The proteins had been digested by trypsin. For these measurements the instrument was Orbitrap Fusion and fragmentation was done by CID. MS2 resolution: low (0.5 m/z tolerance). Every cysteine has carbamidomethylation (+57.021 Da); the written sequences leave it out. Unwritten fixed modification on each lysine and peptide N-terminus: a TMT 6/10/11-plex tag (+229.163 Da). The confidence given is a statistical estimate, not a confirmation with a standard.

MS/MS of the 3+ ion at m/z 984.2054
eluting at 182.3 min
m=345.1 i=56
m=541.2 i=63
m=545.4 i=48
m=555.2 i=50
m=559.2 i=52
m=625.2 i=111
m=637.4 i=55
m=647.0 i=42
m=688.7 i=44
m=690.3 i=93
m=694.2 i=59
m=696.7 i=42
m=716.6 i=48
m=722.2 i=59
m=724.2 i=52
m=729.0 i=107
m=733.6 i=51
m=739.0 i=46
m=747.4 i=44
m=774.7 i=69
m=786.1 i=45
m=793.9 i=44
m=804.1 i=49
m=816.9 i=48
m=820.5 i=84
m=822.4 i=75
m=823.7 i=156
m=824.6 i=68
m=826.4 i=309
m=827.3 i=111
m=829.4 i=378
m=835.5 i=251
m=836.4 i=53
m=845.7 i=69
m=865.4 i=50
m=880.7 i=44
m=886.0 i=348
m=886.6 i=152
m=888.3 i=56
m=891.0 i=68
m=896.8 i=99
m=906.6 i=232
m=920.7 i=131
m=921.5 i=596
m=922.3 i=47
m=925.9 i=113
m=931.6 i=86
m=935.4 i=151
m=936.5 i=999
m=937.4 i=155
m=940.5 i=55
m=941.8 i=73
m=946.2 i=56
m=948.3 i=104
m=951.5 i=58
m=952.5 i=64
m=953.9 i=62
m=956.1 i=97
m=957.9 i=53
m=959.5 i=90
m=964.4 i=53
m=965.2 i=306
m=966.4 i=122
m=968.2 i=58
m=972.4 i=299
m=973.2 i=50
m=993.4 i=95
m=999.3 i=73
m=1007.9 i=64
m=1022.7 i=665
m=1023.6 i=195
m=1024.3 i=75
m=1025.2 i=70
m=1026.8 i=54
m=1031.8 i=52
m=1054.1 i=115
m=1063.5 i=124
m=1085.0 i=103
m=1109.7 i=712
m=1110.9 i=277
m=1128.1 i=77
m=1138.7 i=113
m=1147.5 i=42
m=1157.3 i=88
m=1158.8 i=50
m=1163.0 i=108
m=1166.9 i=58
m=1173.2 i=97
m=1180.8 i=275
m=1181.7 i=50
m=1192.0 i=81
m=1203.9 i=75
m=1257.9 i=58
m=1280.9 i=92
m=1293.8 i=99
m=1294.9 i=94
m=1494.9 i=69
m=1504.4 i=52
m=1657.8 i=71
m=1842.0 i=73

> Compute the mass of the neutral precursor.
2949.594 Da = 3 × (m/z − 1.00728).

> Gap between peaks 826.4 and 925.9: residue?
Gap of 99.5 observed, consistent with residue mass 99.1 for valine (V).

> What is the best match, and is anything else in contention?
IYMSVLPSAGMDYLASPVPALSLGLR [99%]

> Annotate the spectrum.
545.4 -> y5; 625.2 -> b10++; 637.4 -> b3; 729.0 -> y14++; 820.5 -> b13-H2O++; 823.7 -> b5; 824.6 -> b5 isotope; 826.4 -> y8; 827.3 -> y8 isotope; 829.4 -> b13++; 880.7 -> y17++; 886.0 -> b14++; 921.5 -> b15++; 925.9 -> y9; 936.5 -> b6; 937.4 -> b6 isotope; 956.1 -> b16-H2O++; 959.5 -> y19++; 965.2 -> b16++; 1022.7 -> y10; 1023.6 -> y10 isotope; 1054.1 -> b18-H2O++; 1063.5 -> b18++; 1109.7 -> y11; 1110.9 -> y11 isotope; 1180.8 -> y12; 1181.7 -> y12 isotope; 1203.9 -> b21++; 1293.8 -> y13; 1294.9 -> y13 isotope; 1494.9 -> b12; 1657.8 -> b13; 1842.0 -> b15

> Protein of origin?
Tenascin (PAPYR_951, A0ABQ8UT77), residues 1858 to 1883.

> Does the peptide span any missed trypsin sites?
Count: 0.